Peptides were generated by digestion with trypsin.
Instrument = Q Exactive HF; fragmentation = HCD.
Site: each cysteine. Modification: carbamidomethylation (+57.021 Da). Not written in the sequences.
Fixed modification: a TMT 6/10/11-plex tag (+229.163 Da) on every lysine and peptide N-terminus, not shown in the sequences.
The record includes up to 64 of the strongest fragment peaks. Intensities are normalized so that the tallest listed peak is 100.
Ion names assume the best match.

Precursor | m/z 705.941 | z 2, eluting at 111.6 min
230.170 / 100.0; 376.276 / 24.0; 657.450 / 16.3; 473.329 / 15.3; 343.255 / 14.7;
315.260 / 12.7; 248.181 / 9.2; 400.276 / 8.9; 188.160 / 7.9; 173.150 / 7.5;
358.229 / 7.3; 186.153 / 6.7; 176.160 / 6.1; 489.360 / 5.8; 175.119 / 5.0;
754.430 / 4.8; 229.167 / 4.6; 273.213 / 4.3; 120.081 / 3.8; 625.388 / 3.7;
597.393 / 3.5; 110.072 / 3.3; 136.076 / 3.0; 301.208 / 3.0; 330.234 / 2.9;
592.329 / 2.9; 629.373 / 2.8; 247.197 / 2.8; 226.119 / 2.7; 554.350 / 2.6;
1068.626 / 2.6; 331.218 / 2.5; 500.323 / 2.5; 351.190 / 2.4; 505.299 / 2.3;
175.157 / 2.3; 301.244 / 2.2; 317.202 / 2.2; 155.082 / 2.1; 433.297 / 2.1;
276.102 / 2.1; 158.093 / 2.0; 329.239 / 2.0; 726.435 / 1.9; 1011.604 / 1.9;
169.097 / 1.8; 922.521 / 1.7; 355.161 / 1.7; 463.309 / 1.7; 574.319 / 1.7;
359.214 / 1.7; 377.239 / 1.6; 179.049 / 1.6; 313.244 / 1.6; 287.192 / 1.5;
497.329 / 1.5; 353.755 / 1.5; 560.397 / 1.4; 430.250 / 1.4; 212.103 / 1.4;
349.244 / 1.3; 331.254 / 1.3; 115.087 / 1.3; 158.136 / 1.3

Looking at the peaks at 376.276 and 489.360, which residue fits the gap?
The interval measures 113.084 and matches leucine or isoleucine (L/I), residue mass 113.084.

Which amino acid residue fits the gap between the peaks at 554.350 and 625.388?
The distance between the peaks is 71.038, which fits the residue mass of alanine (A), 71.037.

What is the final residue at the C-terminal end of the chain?
That is lysine (K).

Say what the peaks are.
376.276 → y1 +K
489.360 → y2 +L
560.397 → y3 +A
657.450 → y4 +P
1011.604 → y8
1068.626 → y9 +G
343.255 → b1 +L
400.276 → b2 +G
497.329 → b3 +P
554.350 → b4 +G
625.388 → b5 +A
754.430 → b6 +E
922.521 → b8 +PA
315.260 → a1
597.393 → a5
726.435 → a6
212.103 → internal-GPG
226.119 → internal-PGA
355.161 → internal-PGAE
230.170 → tag ion

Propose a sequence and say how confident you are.
1) LGPGAEPALK [99%]

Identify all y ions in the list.
y1, y2, y3, y4, y8 and y9.

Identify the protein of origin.
AAA+ ATPase domain-containing protein (EMIHUDRAFT_351387, R1FUU7), residues 224 to 233 (not unique: other genes encoding it, 3).

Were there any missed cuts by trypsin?
None present.

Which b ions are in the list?
b1, b2, b3, b4, b5, b6 and b8.